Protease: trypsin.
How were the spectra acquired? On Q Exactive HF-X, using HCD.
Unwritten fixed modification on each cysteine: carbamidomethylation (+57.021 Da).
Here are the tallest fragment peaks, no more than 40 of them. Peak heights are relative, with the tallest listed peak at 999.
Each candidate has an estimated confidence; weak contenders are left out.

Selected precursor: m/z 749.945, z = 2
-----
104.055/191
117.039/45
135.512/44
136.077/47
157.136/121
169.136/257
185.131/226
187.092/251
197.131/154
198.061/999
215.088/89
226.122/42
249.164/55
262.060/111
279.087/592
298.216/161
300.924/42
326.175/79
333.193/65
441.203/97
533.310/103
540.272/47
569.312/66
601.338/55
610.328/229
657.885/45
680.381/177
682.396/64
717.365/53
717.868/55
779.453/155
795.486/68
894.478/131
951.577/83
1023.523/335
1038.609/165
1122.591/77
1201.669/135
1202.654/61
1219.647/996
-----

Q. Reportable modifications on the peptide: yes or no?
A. None to report.

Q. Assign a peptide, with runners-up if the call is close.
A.
1. ALLYSGVILHDLGK (very strong, 99%)

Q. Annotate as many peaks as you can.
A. {"136.077": "imm. Y", "157.136": "a2", "185.131": "b2", "298.216": "b3", "569.312": "y5", "601.338": "y11++", "657.885": "y12++", "682.396": "y6", "795.486": "y7", "951.577": "y9", "1038.609": "y10", "1201.669": "y11"}

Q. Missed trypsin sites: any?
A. No missed cleavages.

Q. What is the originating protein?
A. 3'-5' exonuclease (CKN69_08465, A0A5F0MEL2, Carnobacterium divergens), residues 184 to 197; it is shared, with other genes numbering 1.

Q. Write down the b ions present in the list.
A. b2 and b3.